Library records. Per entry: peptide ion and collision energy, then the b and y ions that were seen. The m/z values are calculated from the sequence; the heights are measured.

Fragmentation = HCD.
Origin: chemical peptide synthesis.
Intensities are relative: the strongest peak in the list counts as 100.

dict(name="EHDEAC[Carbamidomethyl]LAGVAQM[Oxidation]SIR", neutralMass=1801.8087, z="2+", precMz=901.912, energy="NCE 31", peaks=[(175.119, 32, "y1"), (267.109, 90, "b2"), (288.203, 8, "y2"), (382.136, 37, "b3"), (511.178, 32, "b4"), (582.215, 44, "b5"), (650.329, 12, "y5"), (721.366, 59, "y6"), (742.246, 35, "b6"), (820.435, 12, "y7"), (837.390, 40, "y15²⁺"), (855.330, 38, "b7"), (877.456, 100, "y8"), (926.367, 40, "b8"), (948.493, 96, "y9"), (983.389, 12, "b9"), (1061.577, 44, "y10"), (1082.457, 9, "b10"), (1221.608, 58, "y11"), (1292.645, 41, "y12"), (1421.688, 20, "y13"), (1536.714, 30, "y14")])

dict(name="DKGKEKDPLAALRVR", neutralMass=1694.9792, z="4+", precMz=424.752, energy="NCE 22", peaks=[(175.119, 1, "y1"), (244.129, 4, "b2"), (299.199, 14, "y8³⁺"), (337.542, 3, "y9³⁺"), (343.227, 4, "y6²⁺"), (343.695, 13, "b6²⁺"), (380.240, 1, "y10³⁺"), (399.769, 3, "y7²⁺"), (401.209, 55, "b7²⁺"), (423.254, 3, "y11³⁺"), (448.295, 100, "y8²⁺"), (465.953, 1, "y12³⁺"), (484.960, 69, "y13³⁺"), (505.809, 18, "y9²⁺"), (558.288, 4, "b5"), (569.856, 2, "y10²⁺"), (634.378, 2, "y11²⁺"), (801.410, 2, "b7")])

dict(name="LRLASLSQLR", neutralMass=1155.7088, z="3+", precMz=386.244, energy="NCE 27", peaks=[(175.119, 10, "y1"), (252.150, 6, "y4²⁺"), (270.192, 5, "b2"), (271.176, 7, "b5²⁺"), (288.203, 20, "y2"), (308.692, 1, "y5²⁺"), (371.235, 3, "b7²⁺"), (383.277, 5, "b3"), (416.262, 31, "y3"), (454.314, 14, "b4"), (503.294, 100, "y4"), (541.346, 63, "b5"), (616.378, 8, "y5"), (654.430, 16, "b6"), (703.410, 3, "y6"), (741.462, 1, "b7")])